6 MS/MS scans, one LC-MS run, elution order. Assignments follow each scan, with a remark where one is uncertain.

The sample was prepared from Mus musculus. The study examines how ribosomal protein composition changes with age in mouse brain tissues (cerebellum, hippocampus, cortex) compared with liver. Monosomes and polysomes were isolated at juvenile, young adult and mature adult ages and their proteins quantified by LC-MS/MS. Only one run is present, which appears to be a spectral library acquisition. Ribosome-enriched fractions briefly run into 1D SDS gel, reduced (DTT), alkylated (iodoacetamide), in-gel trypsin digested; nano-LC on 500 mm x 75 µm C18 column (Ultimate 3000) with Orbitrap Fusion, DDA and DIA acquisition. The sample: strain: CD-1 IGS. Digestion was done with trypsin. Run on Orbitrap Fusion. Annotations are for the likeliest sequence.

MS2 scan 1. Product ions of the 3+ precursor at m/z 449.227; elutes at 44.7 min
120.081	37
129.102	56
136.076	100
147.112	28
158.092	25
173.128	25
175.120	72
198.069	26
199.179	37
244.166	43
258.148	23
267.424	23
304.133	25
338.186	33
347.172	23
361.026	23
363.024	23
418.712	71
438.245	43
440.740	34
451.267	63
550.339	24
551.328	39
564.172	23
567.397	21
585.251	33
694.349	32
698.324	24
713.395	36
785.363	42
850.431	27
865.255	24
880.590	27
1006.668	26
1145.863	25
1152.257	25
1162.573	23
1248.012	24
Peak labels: no assignments
Leading candidate: not identified

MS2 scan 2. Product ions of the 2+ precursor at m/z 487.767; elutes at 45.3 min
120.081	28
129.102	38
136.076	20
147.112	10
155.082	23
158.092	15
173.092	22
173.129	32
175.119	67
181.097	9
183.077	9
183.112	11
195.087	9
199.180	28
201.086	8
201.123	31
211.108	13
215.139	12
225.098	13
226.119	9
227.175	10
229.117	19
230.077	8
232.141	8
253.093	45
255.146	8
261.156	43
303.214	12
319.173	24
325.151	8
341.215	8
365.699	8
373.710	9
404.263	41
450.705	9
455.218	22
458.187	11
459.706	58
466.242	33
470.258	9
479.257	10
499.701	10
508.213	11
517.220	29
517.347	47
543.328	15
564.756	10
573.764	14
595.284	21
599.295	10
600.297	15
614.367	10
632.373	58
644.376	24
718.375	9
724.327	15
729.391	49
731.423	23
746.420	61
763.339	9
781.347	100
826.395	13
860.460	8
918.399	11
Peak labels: 147.112: y1 +K, 303.214: y2 +R, 517.347: y4 +TI, 632.373: y5 +D, 458.187: b4, 129.102: y1-H2O, 614.367: y5-H2O, 325.151: b3-H2O, 479.257: precursor-NH3²⁺
Leading candidate: DVQDTIRK
Confidence: 60%

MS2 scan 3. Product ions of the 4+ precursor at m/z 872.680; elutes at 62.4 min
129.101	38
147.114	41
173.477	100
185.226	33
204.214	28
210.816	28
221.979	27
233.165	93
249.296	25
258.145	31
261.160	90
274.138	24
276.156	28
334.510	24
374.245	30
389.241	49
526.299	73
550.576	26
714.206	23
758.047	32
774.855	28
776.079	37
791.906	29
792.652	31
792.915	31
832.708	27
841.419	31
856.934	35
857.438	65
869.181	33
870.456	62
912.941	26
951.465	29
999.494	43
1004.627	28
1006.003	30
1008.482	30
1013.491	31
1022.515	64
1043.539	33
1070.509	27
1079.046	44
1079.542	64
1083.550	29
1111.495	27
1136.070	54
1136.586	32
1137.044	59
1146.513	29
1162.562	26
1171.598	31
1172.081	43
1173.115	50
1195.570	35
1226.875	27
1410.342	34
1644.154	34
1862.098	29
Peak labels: 147.114: y1 +K, 276.156: y2 +E, 389.241: y3 +L, 526.299: y4 +H, 870.456: y7 +C(+57.02)AL, 999.494: y8 +E, 1146.513: y9 +M(+15.99), 261.160: b2 +IF, 374.245: b3 +L, 792.915: b13²⁺, 1022.515: b17²⁺, 1079.046: b18²⁺ +L, 1136.070: b19²⁺ +N, 1171.598: b20²⁺ +A, 129.101: y1-H2O, 258.145: y2-H2O, 1013.491: b17-H2O²⁺, 233.165: a2, 1079.542: b18²⁺ 13C
Leading candidate: IFLQDIKKPDRDDWESGLNAM(+15.99)EC(+57.02)ALHLEK
Confidence: 90%
Molecular formula: C152H239N41O49S2

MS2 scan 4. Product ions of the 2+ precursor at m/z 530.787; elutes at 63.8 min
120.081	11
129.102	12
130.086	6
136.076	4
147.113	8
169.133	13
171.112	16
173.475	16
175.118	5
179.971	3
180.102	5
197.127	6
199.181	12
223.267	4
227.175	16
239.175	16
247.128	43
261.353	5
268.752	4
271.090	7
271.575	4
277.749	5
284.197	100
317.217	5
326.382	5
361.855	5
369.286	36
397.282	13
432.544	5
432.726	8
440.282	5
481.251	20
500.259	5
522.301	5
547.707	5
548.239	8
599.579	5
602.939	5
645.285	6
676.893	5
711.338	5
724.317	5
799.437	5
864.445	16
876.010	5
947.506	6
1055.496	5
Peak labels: no assignments
Leading candidate: not identified

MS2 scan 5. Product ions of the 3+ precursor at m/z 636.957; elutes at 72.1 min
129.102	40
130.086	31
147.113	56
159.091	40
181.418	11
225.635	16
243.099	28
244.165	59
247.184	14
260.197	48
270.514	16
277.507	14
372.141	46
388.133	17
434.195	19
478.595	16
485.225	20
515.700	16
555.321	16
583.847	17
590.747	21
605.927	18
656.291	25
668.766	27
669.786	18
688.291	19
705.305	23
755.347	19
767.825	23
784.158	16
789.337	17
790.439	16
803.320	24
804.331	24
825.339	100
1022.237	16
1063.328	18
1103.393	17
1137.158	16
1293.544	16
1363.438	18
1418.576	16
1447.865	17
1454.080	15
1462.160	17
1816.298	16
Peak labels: no assignments
Leading candidate: unknown

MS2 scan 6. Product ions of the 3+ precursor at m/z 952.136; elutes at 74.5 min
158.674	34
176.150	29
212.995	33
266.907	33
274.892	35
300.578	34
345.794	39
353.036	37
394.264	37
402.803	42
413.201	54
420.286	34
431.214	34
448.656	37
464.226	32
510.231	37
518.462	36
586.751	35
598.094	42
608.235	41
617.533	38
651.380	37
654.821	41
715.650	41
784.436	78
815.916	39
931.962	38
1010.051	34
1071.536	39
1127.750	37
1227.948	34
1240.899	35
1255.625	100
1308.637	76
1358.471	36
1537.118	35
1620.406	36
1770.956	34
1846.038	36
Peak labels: 784.436: y7, 1071.536: y10 +SAE, 1255.625: y12 +PS, 651.380: b7
Leading candidate: ALAGPLQAIPEM(+15.99)DFEPSSAEPLGNVER
Confidence: 60%